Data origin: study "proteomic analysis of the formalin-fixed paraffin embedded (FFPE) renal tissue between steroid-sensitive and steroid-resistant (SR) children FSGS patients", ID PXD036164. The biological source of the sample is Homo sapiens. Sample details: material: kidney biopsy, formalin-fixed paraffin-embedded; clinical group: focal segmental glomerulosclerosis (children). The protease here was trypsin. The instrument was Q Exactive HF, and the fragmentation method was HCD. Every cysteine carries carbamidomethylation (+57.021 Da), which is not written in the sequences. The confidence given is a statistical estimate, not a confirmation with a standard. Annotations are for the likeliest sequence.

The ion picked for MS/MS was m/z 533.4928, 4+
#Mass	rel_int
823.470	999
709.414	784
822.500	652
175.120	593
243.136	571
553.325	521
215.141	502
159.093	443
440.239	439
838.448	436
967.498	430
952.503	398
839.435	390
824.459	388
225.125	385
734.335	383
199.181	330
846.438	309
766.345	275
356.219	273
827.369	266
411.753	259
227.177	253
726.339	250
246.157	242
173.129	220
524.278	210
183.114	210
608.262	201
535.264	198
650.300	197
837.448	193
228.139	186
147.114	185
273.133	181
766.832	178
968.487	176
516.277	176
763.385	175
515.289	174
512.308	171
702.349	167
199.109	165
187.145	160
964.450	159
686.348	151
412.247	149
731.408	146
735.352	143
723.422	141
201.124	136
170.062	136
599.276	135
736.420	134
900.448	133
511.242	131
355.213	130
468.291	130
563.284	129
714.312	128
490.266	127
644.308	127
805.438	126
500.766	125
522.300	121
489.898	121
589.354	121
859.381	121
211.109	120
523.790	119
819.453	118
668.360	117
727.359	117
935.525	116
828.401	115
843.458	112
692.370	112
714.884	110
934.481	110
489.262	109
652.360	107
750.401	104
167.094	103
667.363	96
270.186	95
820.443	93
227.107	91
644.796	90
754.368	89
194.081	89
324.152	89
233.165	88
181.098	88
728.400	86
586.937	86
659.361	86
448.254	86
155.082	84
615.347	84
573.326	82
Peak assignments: 175.120 [y1 +R] | 599.276 [y4 +M[Oxidation]YN] | 827.369 [y6 +LD] | 964.450 [y7 +H] | 766.345 [y11²⁺] | 859.381 [y13²⁺ +GE] | 228.139 [b2 +LN] | 766.832 [b12²⁺] | 535.264 [y4-CH4SO] | 650.300 [y5-CH4SO] | 763.385 [y6-CH4SO] | 900.448 [y7-CH4SO] | 211.109 [b2-NH3] | 159.093 [W immonium]
Best candidate: LNWGEPM[Oxidation]HWHLDM[Oxidation]YNR
Certainty: fairly high, 90%
Molecular formula: C95H131N27O26S2; Monoisotopic mass: 2129.9200 Da; Matched intensity: 15%; Bonds covered: 7 of 15; Taxon: Homo sapiens; Observed mass: 2129.942 Da; Residues whose order the peaks leave open: L1-N2, G4-E5, P6-W9, L11-D12, M13-N15